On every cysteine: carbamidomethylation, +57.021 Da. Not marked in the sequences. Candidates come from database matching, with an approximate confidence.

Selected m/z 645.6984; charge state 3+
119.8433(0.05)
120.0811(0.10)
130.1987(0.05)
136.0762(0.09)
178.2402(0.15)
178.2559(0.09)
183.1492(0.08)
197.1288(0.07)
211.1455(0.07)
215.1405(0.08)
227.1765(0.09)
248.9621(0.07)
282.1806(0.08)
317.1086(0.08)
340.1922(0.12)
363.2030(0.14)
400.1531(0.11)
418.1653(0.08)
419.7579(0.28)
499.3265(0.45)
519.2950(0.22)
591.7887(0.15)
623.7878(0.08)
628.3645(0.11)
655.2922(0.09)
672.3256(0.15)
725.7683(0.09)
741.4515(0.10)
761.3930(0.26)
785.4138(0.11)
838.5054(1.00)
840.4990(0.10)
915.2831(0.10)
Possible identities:
* DSNLELLAQLPLEPALAK (prob. 0.90)
Calculated mass: 1934.0724 Da
Precursor mass error: +0.5 ppm
Backbone bonds with an ion: 7 of 17
From protein: Cytosolic Fe-S cluster assembly factor NUBP1 homolog (nubp-1, Q93459)
Protein's organism: Caenorhabditis elegans
Order taken from the database: D1-N3, L4-L6, A8-L10, P14-K18
Fragment ions:
119.8433(0.05) [?]
120.0811(0.10) [?]
130.1987(0.05) [?]
136.0762(0.09) [?]
178.2402(0.15) [?]
178.2559(0.09) [?]
183.1492(0.08) [int LP-CO]
197.1288(0.07) [?]
211.1455(0.07) [int LP]
215.1405(0.08) [?]
227.1765(0.09) [int LL]
248.9621(0.07) [?]
282.1806(0.08) [int PAL]
317.1086(0.08) [b3]
340.1922(0.12) [?]
363.2030(0.14) [?]
400.1531(0.11) [?]
418.1653(0.08) [?]
419.7579(0.28) [y8 2+]
499.3265(0.45) [y5]
519.2950(0.22) [?]
591.7887(0.15) [?]
623.7878(0.08) [?]
628.3645(0.11) [y6]
655.2922(0.09) [b6-NH3]
672.3256(0.15) [b6]
725.7683(0.09) [?]
741.4515(0.10) [y7]
761.3930(0.26) [?]
785.4138(0.11) [b7]
838.5054(1.00) [y8]
840.4990(0.10) [?]
915.2831(0.10) [?]

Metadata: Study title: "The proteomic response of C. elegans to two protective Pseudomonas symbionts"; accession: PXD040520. Derived from Caenorhabditis elegans. Enzyme used for proteolysis: trypsin. For these measurements the instrument was Orbitrap Fusion Lumos and fragmentation was done by HCD.